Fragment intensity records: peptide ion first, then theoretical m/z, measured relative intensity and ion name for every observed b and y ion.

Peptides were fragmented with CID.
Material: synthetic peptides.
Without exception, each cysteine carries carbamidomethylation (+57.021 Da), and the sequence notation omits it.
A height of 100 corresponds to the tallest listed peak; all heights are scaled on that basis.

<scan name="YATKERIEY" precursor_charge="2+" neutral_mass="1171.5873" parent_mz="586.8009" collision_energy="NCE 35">
<mz>182.081 235.108 297.150 311.124 336.155 355.179 375.201 419.227 424.208 431.743 464.250 469.751 496.264 505.269 580.309 593.293 709.352 749.394 837.446 862.478 938.494 991.521 1009.531</mz>
<intensity>2.0 4.7 0.2 3.9 3.7 0.2 1.6 2.9 1.8 3.2 1.4 37.7 45.1 100.0 7.3 0.9 19.4 3.8 9.0 5.5 13.5 4.3 1.3</intensity>
<ann>"y1" "b2" "b5²⁺" "y2" "b3" "y5²⁺" "b6²⁺" "y6²⁺" "y3" "b7²⁺" "b4" "y7²⁺" "b8²⁺" "y8²⁺" "y4" "b5" "y5" "b6" "y6" "b7" "y7" "b8" "y8"</ann>
</scan>

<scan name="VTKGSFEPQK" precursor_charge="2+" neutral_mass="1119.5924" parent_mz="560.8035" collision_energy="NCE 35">
<mz>201.123 237.140 275.171 324.671 329.218 368.187 372.224 375.195 386.240 396.698 423.721 460.745 473.272 487.751 501.267 511.269 620.340 648.335 735.367 749.383 792.389 846.436 920.484 974.494 1021.531</mz>
<intensity>2.5 0.1 0.8 0.2 3.1 2.2 30.7 0.2 2.8 0.1 0.5 100.0 3.2 1.1 3.9 43.5 2.9 8.0 12.1 21.9 88.1 1.0 19.6 7.5 1.9</intensity>
<ann>"b2" "b5²⁺" "y2" "y5²⁺" "b3" "y6²⁺" "y3" "b7²⁺" "b4" "y7²⁺" "b8²⁺" "y8²⁺" "b5" "b9²⁺" "y4" "y9²⁺" "b6" "y5" "y6" "b7" "y7" "b8" "y8" "b9" "y9"</ann>
</scan>

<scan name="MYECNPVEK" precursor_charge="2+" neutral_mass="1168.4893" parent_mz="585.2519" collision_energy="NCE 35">
<mz>276.155 295.111 375.224 424.154 438.200 472.277 519.732 698.227 746.350 795.280 875.393 894.348 1023.391 1038.456</mz>
<intensity>12.2 19.1 12.8 17.6 19.1 29.4 24.7 10.3 41.9 5.3 100.0 11.3 16.0 17.2</intensity>
<ann>"y2" "b2" "y3" "b3" "y7²⁺" "y4" "y8²⁺" "b5" "y6" "b6" "y7" "b7" "b8" "y8"</ann>
</scan>

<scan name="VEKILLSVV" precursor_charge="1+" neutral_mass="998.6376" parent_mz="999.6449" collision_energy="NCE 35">
<mz>304.187 357.213 417.271 470.297 530.355 583.381 643.439 696.465 771.534 783.497 882.566 900.576</mz>
<intensity>0.2 1.2 0.1 7.1 0.3 10.4 0.6 36.7 3.5 23.4 100.0 1.6</intensity>
<ann>"y3" "b3" "y4" "b4" "y5" "b5" "y6" "b6" "y7" "b7" "b8" "y8"</ann>
</scan>

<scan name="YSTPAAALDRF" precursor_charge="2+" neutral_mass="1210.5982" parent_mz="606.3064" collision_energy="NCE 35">
<mz>251.103 311.171 322.187 352.150 382.208 430.735 437.214 449.203 481.259 520.240 523.767 550.298 591.277 621.336 662.314 692.373 763.410 775.398 860.462 890.425 961.510 1046.526 1048.542</mz>
<intensity>4.4 0.7 4.9 3.2 0.3 36.0 10.8 0.3 39.5 2.3 10.2 19.8 3.2 23.6 3.3 28.7 7.5 3.2 100.0 2.5 17.9 2.6 2.5</intensity>
<ann>"b2" "y5²⁺" "y2" "b3" "y7²⁺" "y8²⁺" "y3" "b4" "y9²⁺" "b5" "b10²⁺" "y4" "b6" "y5" "b7" "y6" "y7" "b8" "y8" "b9" "y9" "b10" "y10"</ann>
</scan>

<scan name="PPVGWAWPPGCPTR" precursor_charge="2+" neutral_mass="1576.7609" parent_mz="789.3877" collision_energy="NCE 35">
<mz>276.167 294.181 351.203 373.219 521.250 533.250 537.282 590.271 608.319 614.290 642.801 687.324 692.335 740.861 784.377 794.398 891.451 970.456 988.504 1041.493 1045.525 1205.556 1227.573 1284.594 1302.609 1383.663 1403.656 1480.715</mz>
<intensity>7.6 18.8 18.0 15.8 12.9 7.2 26.1 54.2 60.1 5.6 12.0 54.2 16.5 47.1 83.0 16.9 17.2 100.0 9.3 72.3 12.3 17.1 21.8 30.2 7.1 17.1 13.5 6.6</intensity>
<ann>"y2" "b3" "b4" "y3" "y9²⁺" "y4" "b5" "y5" "b6" "y10²⁺" "y11²⁺" "y6" "y12²⁺" "y13²⁺" "y7" "b7" "b8" "y8" "b9" "y9" "b10" "b11" "y10" "y11" "b12" "y12" "b13" "y13"</ann>
</scan>

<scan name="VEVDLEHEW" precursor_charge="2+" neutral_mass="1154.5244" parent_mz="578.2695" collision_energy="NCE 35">
<mz>205.097 229.118 328.187 334.140 357.166 411.703 443.214 464.214 471.199 476.225 556.298 600.241 685.340 713.325 822.399 828.352 927.421 951.442 1056.463</mz>
<intensity>52.4 51.5 16.0 8.1 5.1 3.9 9.1 13.5 18.1 51.2 93.5 16.9 8.0 16.0 10.8 41.8 100.0 45.9 5.4</intensity>
<ann>"y1" "b2" "b3" "y2" "y5²⁺" "b7²⁺" "b4" "y7²⁺" "y3" "b8²⁺" "b5" "y4" "b6" "y5" "b7" "y6" "y7" "b8" "y8"</ann>
</scan>

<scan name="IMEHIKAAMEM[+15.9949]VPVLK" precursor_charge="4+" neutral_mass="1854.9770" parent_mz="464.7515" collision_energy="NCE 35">
<mz>147.113 180.136 228.663 245.132 251.476 256.120 260.197 275.155 278.197 298.834 312.662 342.514 351.715 359.265 374.174 376.710 385.528 411.563 412.228 416.236 434.540 449.258 456.318 499.914 511.233 513.267 517.275 532.936 537.958 552.793 555.386 577.788 581.638 616.841 624.317 651.306 673.383 700.840 702.422 749.367 752.412 798.901 806.433 823.449 831.464 855.443 894.487</mz>
<intensity>2.1 0.3 15.9 1.9 0.9 0.5 2.6 0.2 1.3 1.2 0.5 1.5 8.8 4.3 4.4 1.7 7.7 1.3 1.7 3.2 84.9 34.1 100.0 2.2 0.8 4.6 1.8 4.0 5.9 1.3 10.1 19.5 11.0 1.2 2.3 76.2 0.4 21.9 10.0 0.6 0.4 9.0 0.2 0.1 1.3 0.1 0.2</intensity>
<ann>"y1" "y3²⁺" "y4²⁺" "b2" "b6³⁺" "b4²⁺" "y2" "b7³⁺" "y5²⁺" "b8³⁺" "b5²⁺" "b9³⁺" "y6²⁺" "y3" "b3" "b6²⁺" "b10³⁺" "y11³⁺" "b7²⁺" "y7²⁺" "b11³⁺" "y12³⁺" "y4" "b13³⁺" "b4" "b9²⁺" "y9²⁺" "b14³⁺" "y14³⁺" "y10²⁺" "y5" "b10²⁺" "y15³⁺" "y11²⁺" "b5" "b11²⁺" "y12²⁺" "b12²⁺" "y6" "b13²⁺" "b6" "b14²⁺" "y14²⁺" "b7" "y7" "b15²⁺" "b8"</ann>
</scan>

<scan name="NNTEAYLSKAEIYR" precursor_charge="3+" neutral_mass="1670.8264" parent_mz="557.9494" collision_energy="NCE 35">
<mz>175.119 226.137 229.093 326.177 330.141 338.182 390.224 433.740 451.266 459.183 490.282 511.251 530.221 546.770 571.814 580.309 607.332 611.291 651.346 667.833 671.854 693.284 722.378 749.365 779.399 779.441 806.368 866.473 893.400 979.557 1021.495 1142.620 1213.658</mz>
<intensity>0.7 0.2 10.5 1.0 2.5 1.4 2.7 4.1 3.9 1.0 7.1 0.4 3.2 100.0 9.4 4.0 17.4 0.9 5.6 0.7 24.6 1.1 83.3 0.3 6.9 6.9 0.6 0.1 0.5 0.1 0.1 0.1 0.1</intensity>
<ann>"y1" "y3²⁺" "b2" "y5²⁺" "b3" "y2" "y6²⁺" "y7²⁺" "y3" "b4" "y8²⁺" "b9²⁺" "b5" "b10²⁺" "y9²⁺" "y4" "y10²⁺" "b11²⁺" "y5" "b12²⁺" "y11²⁺" "b6" "y12²⁺" "b13²⁺" "y13²⁺" "y6" "b7" "y7" "b8" "y8" "b9" "y9" "y10"</ann>
</scan>

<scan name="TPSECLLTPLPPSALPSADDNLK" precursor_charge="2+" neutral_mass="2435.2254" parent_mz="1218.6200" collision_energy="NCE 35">
<mz>374.240 415.182 489.267 575.213 604.294 614.314 662.841 675.331 688.297 719.383 762.363 801.381 859.416 874.975 902.429 931.517 972.500 999.482 1011.532 1043.537 1112.566 1119.570 1130.569 1168.096 1227.622 1306.671 1324.674 1393.703 1437.758 1464.740 1534.811 1577.824 1635.859 1674.877 1748.943 1761.909 1832.946 1862.027 1947.973</mz>
<intensity>0.7 0.2 1.9 0.8 3.5 0.1 0.4 1.6 3.6 0.2 1.1 11.6 40.2 1.7 11.2 0.4 10.6 1.3 1.6 3.8 43.7 2.5 2.8 0.2 4.1 4.5 100.0 2.0 2.0 4.7 90.2 25.9 36.0 0.4 7.1 0.3 2.1 2.1 1.0</intensity>
<ann>"y3" "b4" "y4" "b5" "y5" "y12²⁺" "y13²⁺" "y6" "b6" "y14²⁺" "y7" "b7" "y8" "y17²⁺" "b8" "y18²⁺" "y9" "b9" "y19²⁺" "y10" "b10" "y21²⁺" "y11" "y22²⁺" "y12" "b12" "y13" "b13" "y14" "b14" "y15" "b15" "y16" "b16" "y17" "b17" "b18" "y18" "b19"</ann>
</scan>

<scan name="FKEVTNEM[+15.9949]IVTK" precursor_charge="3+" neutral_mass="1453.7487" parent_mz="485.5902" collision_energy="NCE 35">
<mz>147.113 203.110 248.160 276.171 303.168 304.178 347.229 360.190 368.699 405.213 424.711 425.721 460.313 476.244 498.229 504.282 525.779 554.771 590.300 604.305 605.329 607.348 654.347 654.829 719.372 736.391 848.415 850.434 951.482 995.450 1108.534 1179.593 1207.603</mz>
<intensity>13.0 1.1 69.7 18.0 16.9 11.3 64.6 25.2 15.4 9.0 42.9 76.1 79.6 100.0 17.4 33.9 13.7 33.3 28.3 35.5 52.6 75.2 29.4 50.2 23.6 58.8 6.8 20.5 1.8 3.4 2.2 0.6 0.1</intensity>
<ann>"y1" "b3²⁺" "y2" "b2" "b5²⁺" "y5²⁺" "y3" "b6²⁺" "y6²⁺" "b3" "b7²⁺" "y7²⁺" "y4" "y8²⁺" "b8²⁺" "b4" "y9²⁺" "b9²⁺" "y10²⁺" "b10²⁺" "b5" "y5" "y11²⁺" "b11²⁺" "b6" "y6" "b7" "y7" "y8" "b8" "b9" "y10" "b10"</ann>
</scan>

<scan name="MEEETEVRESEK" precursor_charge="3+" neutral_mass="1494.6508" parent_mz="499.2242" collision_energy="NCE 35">
<mz>147.113 182.097 261.090 276.155 324.669 363.187 374.203 390.133 438.725 489.249 519.176 553.770 567.243 618.291 620.223 648.331 675.280 682.812 747.400 749.266 848.334 876.442 977.490 1004.435 1106.532 1133.478 1220.510</mz>
<intensity>1.0 0.2 13.7 1.5 1.1 1.7 15.5 2.7 3.4 4.8 1.3 14.9 1.0 88.7 1.9 2.7 2.4 100.0 1.2 1.2 0.3 0.1 0.4 0.1 0.1 0.1 0.1</intensity>
<ann>"y1" "y3²⁺" "b2" "y2" "y5²⁺" "y3" "y6²⁺" "b3" "y7²⁺" "y8²⁺" "b4" "y9²⁺" "b9²⁺" "y10²⁺" "b5" "y5" "b11²⁺" "y11²⁺" "y6" "b6" "b7" "y7" "y8" "b8" "y9" "b9" "b10"</ann>
</scan>

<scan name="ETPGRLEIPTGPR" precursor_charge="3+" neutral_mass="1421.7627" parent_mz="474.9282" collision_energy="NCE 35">
<mz>136.589 165.100 175.119 231.098 264.150 271.140 272.172 320.692 327.682 328.150 329.193 385.172 385.214 392.203 430.241 448.745 497.272 519.806 527.294 541.273 547.796 548.317 576.306 596.844 624.833 640.378 647.367 654.357 769.420 783.400 882.504 896.484 1094.584</mz>
<intensity>0.4 0.2 4.6 7.2 100.0 1.3 1.6 8.2 0.4 1.2 7.7 2.2 2.2 5.4 16.4 9.7 1.0 0.7 91.0 1.0 0.5 2.2 1.5 75.6 1.3 6.6 1.7 1.6 0.6 0.7 0.1 2.9 0.1</intensity>
<ann>"y2²⁺" "y3²⁺" "y1" "b2" "y5²⁺" "b5²⁺" "y2" "y6²⁺" "b6²⁺" "b3" "y3" "b4" "y7²⁺" "b7²⁺" "y4" "b8²⁺" "b9²⁺" "y9²⁺" "y5" "b5" "b10²⁺" "y10²⁺" "b11²⁺" "y11²⁺" "b12²⁺" "y6" "y12²⁺" "b6" "y7" "b7" "y8" "b8" "b10"</ann>
</scan>